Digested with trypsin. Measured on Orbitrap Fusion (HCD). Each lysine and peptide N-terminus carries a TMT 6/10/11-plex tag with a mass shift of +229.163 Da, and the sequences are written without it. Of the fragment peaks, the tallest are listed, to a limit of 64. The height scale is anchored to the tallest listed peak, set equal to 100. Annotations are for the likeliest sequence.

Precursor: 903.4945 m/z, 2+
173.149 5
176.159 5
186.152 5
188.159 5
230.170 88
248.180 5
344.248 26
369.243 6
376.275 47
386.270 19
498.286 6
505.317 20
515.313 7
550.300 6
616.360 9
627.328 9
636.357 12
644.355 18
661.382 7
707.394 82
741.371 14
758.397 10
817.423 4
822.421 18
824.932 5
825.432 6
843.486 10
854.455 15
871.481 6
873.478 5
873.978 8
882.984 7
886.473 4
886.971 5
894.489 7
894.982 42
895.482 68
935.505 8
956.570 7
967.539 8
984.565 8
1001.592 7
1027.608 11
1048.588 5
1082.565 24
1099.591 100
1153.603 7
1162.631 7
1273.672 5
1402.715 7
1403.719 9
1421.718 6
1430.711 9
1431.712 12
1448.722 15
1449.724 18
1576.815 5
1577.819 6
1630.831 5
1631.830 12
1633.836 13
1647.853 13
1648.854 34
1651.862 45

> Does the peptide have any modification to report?
No modification to report.

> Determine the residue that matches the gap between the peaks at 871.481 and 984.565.
Observed 113.084, residue mass 113.084, matched to leucine or isoleucine (L/I).

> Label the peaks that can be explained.
376.28 y1 | 505.32 y2 | 636.36 y3 | 707.39 y4 | 822.42 y5 | 935.51 y6 | 1048.59 y7 | 1162.63 y8 | 386.27 b1 | 515.31 b2 | 644.36 b3 | 758.40 b4 | 871.48 b5 | 984.57 b6 | 1099.59 b7 | 550.30 b7 2+ | 1430.71 b10 | 1273.67 y9-H2O | 1402.72 y10-H2O | 498.29 b2-NH3 | 627.33 b3-NH3 | 741.37 b4-NH3 | 854.46 b5-NH3 | 967.54 b6-NH3 | 1082.57 b7-NH3 | 1153.60 b8-NH3 | 616.36 a3 | 843.49 a5 | 956.57 a6 | 894.49 precursor-H2O 2+ | 894.98 precursor-NH3 2+ | 230.17 cleaved tag | 895.48 precursor-NH3 2+ isotope | 1403.72 y10-H2O isotope | 1431.71 b10 isotope

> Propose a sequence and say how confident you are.
1. REENLIDAMEK (prob. 0.99)

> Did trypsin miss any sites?
Yes, 1; the enzyme did not cut after R1.

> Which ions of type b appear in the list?
b1, b2, b3, b4, b5, b6, b7 and b10.

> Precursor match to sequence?
The calculated m/z is 903.4952, so the error is -0.8 ppm.